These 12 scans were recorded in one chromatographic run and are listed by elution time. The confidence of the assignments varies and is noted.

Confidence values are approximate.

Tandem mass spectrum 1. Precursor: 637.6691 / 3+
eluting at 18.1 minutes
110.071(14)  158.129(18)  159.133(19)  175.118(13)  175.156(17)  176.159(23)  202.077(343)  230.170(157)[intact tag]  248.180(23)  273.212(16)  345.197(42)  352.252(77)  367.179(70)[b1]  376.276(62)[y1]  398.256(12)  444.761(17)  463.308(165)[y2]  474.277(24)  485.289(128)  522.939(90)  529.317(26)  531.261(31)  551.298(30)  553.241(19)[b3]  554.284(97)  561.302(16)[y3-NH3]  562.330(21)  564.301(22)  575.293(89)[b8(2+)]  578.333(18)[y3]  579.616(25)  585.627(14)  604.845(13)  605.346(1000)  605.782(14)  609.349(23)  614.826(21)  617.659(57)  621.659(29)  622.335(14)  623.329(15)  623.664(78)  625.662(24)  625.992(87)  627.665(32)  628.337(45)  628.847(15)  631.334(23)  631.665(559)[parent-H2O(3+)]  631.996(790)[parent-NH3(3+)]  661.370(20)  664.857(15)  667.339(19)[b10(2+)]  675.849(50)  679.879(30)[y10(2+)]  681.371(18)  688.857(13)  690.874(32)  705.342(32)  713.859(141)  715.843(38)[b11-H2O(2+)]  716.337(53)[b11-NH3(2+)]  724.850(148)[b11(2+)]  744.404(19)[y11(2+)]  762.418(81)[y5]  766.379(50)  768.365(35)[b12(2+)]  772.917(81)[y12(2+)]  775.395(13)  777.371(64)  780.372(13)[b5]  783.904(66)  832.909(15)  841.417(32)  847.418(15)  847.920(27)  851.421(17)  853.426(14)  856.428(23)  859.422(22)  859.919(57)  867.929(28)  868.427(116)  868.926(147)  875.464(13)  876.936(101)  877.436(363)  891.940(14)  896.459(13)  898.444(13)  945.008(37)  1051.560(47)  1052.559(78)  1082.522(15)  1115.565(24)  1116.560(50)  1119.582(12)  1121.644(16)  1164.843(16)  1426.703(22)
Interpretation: [+229.1629]-DGELNVNRPSDSK[+229.1629] and a sodium ion in place of a proton (+21.982 Da), position not fixed by the fragments (90%)

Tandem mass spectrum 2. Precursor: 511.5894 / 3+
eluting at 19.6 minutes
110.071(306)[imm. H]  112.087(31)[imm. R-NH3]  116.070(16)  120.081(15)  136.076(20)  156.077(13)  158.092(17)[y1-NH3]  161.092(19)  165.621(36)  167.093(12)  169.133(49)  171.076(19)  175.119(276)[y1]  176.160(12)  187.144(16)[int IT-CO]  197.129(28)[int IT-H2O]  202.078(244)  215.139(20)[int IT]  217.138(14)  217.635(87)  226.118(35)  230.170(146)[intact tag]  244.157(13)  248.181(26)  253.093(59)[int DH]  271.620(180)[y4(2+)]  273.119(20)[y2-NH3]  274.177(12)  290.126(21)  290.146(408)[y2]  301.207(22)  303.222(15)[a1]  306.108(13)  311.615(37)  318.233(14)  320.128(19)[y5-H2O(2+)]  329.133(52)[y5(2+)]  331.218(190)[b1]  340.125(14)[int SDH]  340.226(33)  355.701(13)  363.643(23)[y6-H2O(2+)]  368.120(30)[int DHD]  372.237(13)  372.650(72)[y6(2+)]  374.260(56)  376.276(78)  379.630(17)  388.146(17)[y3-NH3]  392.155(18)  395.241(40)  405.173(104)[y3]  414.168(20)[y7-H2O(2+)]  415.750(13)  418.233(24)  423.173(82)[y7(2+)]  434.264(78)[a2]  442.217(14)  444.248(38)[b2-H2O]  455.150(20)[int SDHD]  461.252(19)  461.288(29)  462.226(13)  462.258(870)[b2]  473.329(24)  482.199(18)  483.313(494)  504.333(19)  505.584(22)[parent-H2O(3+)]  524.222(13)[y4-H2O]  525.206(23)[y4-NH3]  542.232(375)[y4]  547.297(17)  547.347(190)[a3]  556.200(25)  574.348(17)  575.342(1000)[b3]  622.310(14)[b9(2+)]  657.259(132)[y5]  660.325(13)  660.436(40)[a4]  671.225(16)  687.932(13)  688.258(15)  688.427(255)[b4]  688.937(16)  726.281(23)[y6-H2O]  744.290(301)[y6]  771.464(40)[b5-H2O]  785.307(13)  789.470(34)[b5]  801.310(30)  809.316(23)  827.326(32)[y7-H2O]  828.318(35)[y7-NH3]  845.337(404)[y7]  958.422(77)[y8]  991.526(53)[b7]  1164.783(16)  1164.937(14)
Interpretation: [+229.1629]-TMIITSDHDDR (99%)
Mods: a TMT 6/10/11-plex tag on the N-terminus
Elemental formula: C60[13C]4H106N17[15N]O23S
Error: -2.6 ppm
Matched intensity: 76%
Termini: one end was not made by the enzyme

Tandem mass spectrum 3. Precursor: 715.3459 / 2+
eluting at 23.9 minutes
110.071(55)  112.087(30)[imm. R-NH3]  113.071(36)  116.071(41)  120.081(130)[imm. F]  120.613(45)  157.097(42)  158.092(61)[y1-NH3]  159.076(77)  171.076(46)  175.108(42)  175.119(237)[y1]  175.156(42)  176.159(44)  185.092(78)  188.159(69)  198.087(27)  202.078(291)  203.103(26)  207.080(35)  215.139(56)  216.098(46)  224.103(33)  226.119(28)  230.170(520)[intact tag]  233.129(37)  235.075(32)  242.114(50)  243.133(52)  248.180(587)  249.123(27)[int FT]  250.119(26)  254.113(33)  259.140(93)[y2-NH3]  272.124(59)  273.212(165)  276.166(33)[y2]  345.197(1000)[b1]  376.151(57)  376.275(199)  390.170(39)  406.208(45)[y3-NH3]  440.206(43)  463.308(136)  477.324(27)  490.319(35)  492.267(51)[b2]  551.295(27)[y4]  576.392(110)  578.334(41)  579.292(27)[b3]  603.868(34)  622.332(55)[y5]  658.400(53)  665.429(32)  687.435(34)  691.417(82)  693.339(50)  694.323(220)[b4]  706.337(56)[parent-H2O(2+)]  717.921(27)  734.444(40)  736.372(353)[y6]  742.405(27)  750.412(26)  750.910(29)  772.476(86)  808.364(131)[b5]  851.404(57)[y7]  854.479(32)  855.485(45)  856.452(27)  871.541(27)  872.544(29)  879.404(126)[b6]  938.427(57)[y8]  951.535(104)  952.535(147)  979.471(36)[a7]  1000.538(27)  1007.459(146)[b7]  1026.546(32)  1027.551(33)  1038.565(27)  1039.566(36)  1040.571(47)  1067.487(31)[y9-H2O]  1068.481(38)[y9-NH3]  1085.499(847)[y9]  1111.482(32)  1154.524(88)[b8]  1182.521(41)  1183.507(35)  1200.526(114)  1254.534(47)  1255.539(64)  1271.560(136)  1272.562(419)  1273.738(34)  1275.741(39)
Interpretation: [+229.1629]-N[+0.9840]FSDNAQFTR (99%)
Mods: a TMT 6/10/11-plex tag on the N-terminus and deamidation on N1
Elemental formula: C59[13C]4H93N16[15N]O21
Error: -4.5 ppm
Matched intensity: 48%

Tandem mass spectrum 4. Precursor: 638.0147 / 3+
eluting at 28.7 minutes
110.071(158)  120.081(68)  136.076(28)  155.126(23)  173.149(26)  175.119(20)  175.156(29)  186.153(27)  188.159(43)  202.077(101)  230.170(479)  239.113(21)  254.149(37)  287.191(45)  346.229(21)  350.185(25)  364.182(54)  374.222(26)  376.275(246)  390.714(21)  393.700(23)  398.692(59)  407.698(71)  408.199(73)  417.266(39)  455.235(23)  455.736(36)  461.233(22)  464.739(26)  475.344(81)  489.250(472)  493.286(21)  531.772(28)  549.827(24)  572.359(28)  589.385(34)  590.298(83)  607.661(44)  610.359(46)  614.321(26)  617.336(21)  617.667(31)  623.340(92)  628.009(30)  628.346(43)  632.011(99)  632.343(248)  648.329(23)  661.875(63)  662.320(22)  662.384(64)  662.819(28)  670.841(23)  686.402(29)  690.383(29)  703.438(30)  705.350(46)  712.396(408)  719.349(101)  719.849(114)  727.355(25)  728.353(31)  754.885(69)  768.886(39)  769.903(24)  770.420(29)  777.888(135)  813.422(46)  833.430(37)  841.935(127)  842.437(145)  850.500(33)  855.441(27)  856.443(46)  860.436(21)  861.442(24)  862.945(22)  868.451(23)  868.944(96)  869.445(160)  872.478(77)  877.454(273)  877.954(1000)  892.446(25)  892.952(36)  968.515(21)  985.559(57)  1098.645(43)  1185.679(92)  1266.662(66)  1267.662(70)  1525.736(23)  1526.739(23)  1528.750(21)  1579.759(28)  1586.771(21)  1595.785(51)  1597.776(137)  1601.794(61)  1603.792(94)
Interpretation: not identified

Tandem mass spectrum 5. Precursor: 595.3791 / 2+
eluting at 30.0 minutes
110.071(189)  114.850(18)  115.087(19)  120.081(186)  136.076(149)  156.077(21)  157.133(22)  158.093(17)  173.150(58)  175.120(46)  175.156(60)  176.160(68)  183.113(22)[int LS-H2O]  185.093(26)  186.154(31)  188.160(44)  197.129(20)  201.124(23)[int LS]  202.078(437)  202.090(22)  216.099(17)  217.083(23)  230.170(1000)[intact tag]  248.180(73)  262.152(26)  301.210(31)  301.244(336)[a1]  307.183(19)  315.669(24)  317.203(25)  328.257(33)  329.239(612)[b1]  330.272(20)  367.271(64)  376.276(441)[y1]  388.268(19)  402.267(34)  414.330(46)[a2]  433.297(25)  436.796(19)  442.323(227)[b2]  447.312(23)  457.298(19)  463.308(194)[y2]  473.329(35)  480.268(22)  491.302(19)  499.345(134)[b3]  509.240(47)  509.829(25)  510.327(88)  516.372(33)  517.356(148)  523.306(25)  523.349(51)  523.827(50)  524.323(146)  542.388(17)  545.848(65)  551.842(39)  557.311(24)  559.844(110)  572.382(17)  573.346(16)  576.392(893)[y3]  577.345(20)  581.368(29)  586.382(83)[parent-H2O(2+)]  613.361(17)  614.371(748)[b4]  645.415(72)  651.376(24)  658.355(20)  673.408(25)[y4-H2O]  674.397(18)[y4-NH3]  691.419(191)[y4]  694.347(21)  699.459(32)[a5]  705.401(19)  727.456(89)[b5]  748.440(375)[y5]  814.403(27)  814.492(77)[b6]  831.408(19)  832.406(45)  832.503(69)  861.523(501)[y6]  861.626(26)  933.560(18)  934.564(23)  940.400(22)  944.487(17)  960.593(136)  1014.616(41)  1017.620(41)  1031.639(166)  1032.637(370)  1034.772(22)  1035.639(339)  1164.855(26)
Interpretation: [+229.1629]-VLGN[+0.9840]LSK[+229.1629] (99%)
Mods: a TMT 6/10/11-plex tag on the N-terminus, deamidation on N4 and a TMT 6/10/11-plex tag on K7
Elemental formula: C48[13C]8H98N10[15N]2O15
Error: -4.0 ppm
Matched intensity: 57%

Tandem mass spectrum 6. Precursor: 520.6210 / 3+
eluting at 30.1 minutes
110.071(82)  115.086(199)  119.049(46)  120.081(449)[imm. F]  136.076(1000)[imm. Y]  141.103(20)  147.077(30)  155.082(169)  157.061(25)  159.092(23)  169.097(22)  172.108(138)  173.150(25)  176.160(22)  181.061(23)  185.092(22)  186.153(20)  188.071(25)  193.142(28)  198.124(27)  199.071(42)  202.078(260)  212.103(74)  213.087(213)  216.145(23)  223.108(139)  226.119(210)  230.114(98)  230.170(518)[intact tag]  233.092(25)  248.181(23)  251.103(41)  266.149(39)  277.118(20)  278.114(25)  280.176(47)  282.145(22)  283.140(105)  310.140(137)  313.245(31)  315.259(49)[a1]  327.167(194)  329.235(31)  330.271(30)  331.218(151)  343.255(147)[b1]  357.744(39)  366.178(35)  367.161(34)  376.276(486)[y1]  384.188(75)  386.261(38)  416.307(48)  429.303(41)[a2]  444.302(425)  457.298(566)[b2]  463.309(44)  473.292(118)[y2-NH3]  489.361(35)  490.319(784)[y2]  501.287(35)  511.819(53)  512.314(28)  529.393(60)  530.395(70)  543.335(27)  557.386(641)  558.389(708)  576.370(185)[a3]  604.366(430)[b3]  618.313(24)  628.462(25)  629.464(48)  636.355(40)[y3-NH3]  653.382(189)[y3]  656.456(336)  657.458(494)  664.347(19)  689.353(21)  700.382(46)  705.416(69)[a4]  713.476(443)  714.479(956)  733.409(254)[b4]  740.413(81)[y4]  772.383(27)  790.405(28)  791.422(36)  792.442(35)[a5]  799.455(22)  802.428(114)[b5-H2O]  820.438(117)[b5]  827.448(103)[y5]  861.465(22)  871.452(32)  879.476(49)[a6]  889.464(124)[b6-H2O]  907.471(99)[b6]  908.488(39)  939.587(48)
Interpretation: [+229.1629]-LNFESSYNK[+229.1629] (99%)
Mods: a TMT 6/10/11-plex tag on the N-terminus and a TMT 6/10/11-plex tag on K9
Elemental formula: C65[13C]8H112N14[15N]2O21
Error: +0.9 ppm
Matched intensity: 43%
Termini: one end was not made by the enzyme

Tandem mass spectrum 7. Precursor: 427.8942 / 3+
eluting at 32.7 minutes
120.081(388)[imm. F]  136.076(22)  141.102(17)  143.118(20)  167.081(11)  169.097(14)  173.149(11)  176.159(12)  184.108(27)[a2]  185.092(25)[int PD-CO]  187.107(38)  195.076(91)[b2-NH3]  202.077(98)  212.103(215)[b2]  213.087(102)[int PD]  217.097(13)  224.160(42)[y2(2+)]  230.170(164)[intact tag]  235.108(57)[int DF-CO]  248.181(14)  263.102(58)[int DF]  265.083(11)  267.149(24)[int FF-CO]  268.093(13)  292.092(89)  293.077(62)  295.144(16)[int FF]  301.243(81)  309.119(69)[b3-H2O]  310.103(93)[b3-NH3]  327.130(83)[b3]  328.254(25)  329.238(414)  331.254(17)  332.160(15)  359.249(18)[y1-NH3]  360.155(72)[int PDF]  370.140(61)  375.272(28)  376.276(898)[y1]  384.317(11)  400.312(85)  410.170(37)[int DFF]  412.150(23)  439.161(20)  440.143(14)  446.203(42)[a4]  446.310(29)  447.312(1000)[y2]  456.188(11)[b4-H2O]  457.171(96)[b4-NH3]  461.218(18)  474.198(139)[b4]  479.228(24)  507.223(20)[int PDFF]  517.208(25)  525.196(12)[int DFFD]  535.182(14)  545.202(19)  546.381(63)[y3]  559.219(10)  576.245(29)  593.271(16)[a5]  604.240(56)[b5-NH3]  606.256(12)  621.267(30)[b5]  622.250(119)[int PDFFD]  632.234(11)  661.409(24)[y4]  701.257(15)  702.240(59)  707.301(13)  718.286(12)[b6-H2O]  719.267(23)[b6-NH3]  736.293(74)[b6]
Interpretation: NPDFFDVAK[+229.1629] (99%)
Mods: a TMT 6/10/11-plex tag on K9
Elemental formula: C57[13C]4H89N12[15N]O17
Error: +0.3 ppm
Matched intensity: 74%

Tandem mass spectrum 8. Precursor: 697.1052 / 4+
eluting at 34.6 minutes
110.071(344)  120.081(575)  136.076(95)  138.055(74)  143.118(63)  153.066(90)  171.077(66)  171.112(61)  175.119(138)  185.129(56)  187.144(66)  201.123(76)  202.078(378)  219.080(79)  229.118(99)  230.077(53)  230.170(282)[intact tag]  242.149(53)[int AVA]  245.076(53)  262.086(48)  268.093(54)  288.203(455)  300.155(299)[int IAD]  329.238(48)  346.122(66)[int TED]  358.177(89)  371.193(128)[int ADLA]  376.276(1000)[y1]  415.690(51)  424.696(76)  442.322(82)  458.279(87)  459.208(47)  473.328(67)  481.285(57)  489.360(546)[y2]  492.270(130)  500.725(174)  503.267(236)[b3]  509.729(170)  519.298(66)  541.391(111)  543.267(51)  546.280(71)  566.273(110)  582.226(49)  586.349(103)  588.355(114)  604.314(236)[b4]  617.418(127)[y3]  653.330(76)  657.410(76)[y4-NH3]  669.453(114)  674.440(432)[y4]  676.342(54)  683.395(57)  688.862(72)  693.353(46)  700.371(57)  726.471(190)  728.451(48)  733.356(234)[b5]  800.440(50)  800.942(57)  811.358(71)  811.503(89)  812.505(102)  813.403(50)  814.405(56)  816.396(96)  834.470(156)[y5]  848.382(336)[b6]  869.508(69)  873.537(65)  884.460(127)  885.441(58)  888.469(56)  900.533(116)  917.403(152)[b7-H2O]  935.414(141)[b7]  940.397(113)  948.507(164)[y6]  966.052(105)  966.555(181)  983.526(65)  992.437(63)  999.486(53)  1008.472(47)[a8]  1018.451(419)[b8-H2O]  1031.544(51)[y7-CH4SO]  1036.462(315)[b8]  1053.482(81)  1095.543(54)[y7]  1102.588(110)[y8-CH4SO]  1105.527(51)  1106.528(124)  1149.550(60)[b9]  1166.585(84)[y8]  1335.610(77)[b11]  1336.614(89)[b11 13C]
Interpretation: [+229.1629]-SGETEDSTIADLAVAM[+15.9949]NC[+57.0215]GQIK[+229.1629] with an M+1 precursor (90%)
Mods: a TMT 6/10/11-plex tag on the N-terminus, oxidation on M16, carbamidomethylation on C18 and a TMT 6/10/11-plex tag on K22
Elemental formula: C109[13C]8H196N28[15N]2O43S2
Matched intensity: 45%

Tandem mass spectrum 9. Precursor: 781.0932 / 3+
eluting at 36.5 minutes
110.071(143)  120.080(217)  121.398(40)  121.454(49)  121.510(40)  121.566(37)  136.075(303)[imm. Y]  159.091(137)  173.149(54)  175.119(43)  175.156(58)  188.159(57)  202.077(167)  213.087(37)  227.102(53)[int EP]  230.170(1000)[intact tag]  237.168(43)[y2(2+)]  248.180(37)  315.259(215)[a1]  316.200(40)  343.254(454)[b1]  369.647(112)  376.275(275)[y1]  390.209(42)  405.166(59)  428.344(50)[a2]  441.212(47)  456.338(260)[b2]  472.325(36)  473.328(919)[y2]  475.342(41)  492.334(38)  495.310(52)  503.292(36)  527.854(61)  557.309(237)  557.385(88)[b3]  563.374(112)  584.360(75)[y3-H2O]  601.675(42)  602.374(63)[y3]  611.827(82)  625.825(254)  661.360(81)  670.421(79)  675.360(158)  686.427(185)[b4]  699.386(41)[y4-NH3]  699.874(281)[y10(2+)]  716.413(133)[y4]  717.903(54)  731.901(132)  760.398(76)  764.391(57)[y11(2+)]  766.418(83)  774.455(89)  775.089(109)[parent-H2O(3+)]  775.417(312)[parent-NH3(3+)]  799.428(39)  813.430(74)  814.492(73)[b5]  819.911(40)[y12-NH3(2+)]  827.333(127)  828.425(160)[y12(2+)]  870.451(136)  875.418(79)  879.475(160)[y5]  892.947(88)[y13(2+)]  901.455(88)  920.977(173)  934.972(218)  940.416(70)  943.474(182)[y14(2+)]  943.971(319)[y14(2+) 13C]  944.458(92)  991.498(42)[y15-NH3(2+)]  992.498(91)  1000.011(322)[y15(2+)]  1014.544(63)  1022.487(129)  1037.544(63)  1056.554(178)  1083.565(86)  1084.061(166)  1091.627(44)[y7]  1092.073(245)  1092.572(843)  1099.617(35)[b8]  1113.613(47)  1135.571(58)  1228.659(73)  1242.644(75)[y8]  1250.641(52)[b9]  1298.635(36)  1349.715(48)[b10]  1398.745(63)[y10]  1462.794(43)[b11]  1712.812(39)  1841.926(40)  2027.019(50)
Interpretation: [+229.1629]-LITEQEGVEVIYNEPK[+229.1629] with a sodium ion in place of a proton (+21.982 Da) (unlocalised) (90%)

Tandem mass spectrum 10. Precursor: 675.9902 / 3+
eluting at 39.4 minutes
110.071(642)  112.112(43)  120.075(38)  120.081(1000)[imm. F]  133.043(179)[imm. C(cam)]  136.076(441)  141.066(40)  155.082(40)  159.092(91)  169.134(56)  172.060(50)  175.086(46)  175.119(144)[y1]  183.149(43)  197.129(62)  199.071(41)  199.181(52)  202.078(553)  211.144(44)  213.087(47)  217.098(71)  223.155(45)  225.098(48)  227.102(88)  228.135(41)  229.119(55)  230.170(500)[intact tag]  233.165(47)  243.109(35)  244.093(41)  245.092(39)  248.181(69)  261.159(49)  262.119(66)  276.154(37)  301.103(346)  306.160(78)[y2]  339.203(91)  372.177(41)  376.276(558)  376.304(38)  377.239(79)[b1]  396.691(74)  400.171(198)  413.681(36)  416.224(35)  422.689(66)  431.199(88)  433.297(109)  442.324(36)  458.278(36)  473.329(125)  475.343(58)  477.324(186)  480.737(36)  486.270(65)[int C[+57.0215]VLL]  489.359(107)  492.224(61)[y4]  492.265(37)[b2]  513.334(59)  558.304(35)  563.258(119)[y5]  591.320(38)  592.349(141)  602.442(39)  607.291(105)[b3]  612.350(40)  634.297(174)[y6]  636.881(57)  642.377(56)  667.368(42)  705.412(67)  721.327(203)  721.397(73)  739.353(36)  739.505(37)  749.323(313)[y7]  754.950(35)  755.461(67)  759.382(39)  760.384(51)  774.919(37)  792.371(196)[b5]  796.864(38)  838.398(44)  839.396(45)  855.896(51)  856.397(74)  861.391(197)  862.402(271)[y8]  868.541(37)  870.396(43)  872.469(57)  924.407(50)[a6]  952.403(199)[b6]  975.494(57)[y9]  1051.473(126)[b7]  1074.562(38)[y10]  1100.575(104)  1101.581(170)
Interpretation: [+229.1629]-FDDNAC[+57.0215]VLLN[+0.9840]AAGEMR (99%)
Mods: a TMT 6/10/11-plex tag on the N-terminus, carbamidomethylation on C6 and deamidation on N10
Elemental formula: C82[13C]4H137N22[15N]O29S2
Error: -0.5 ppm
Matched intensity: 34%

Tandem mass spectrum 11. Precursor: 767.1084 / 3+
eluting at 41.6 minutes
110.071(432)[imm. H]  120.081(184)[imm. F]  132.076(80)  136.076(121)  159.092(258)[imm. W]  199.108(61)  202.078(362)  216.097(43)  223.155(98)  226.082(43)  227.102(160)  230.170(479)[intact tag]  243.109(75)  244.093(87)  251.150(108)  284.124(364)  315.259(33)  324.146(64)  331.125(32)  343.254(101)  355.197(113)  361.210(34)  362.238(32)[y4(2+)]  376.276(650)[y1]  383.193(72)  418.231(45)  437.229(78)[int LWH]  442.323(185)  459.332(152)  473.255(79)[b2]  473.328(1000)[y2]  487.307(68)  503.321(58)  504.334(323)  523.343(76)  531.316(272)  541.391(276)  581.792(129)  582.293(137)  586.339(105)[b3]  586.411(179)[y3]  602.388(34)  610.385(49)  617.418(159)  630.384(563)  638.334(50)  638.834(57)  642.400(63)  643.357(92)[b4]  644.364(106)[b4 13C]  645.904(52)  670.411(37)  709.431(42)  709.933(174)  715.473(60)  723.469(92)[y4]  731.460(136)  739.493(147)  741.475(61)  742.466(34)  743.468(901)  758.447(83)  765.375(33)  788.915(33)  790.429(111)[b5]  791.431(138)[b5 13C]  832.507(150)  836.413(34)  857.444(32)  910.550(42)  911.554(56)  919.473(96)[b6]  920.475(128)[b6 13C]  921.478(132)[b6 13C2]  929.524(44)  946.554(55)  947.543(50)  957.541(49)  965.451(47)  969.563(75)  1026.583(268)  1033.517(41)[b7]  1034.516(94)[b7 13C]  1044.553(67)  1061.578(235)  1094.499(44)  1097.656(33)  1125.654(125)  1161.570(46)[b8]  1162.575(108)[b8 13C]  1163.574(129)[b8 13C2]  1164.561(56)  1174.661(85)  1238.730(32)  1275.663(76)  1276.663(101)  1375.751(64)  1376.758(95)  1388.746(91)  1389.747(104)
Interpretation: [+229.1629]-NEIGFENQLLWHLPK[+229.1629] with an M+3 precursor (90%)
Mods: a TMT 6/10/11-plex tag on the N-terminus and a TMT 6/10/11-plex tag on K15
Elemental formula: C102[13C]8H168N24[15N]2O27
Matched intensity: 36%

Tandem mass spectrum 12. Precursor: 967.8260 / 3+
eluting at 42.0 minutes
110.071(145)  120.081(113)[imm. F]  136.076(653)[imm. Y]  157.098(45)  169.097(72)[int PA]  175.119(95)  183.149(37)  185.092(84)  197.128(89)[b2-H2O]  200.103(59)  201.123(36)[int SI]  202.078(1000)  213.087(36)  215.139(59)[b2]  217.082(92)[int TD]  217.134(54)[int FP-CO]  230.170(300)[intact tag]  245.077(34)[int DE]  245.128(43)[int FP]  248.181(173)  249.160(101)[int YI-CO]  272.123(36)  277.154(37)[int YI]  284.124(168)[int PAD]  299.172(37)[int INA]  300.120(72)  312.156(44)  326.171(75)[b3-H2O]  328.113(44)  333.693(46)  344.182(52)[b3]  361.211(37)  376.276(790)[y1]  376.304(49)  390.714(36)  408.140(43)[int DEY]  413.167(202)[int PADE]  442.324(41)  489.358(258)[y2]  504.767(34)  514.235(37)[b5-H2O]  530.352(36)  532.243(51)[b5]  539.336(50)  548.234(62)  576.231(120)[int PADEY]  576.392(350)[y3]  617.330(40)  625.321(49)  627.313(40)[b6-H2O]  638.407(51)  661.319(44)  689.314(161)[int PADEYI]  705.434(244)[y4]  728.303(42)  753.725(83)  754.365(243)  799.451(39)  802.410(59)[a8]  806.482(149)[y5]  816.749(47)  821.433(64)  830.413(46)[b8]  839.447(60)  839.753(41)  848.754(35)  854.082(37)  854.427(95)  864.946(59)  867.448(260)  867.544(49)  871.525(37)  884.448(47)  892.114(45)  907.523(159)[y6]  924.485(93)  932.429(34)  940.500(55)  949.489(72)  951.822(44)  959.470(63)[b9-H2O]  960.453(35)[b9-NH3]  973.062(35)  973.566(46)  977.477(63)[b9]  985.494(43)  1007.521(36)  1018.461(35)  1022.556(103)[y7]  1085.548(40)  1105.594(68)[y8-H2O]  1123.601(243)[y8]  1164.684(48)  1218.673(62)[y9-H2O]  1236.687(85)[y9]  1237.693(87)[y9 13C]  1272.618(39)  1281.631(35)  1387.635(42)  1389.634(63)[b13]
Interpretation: LTEMGINAFPADEYIITDTTESIK[+229.1629] (99%)
Mods: a TMT 6/10/11-plex tag on K24
Elemental formula: C126[13C]4H206N27[15N]O44S
Error: -0.2 ppm
Matched intensity: 56%

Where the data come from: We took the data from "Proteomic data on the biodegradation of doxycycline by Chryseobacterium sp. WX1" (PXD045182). Biological source: Chryseobacterium sp. P567. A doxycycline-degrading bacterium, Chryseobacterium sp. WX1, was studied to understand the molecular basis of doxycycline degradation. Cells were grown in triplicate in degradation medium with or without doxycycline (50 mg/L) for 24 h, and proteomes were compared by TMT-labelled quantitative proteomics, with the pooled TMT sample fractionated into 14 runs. Sample conditions: strain: WX1; material: cells; time: 24 h; medium: doxycycline degradation medium. The proteins were cleaved with trypsin. The spectra come from Orbitrap Exploris 480, and fragmentation was by HCD.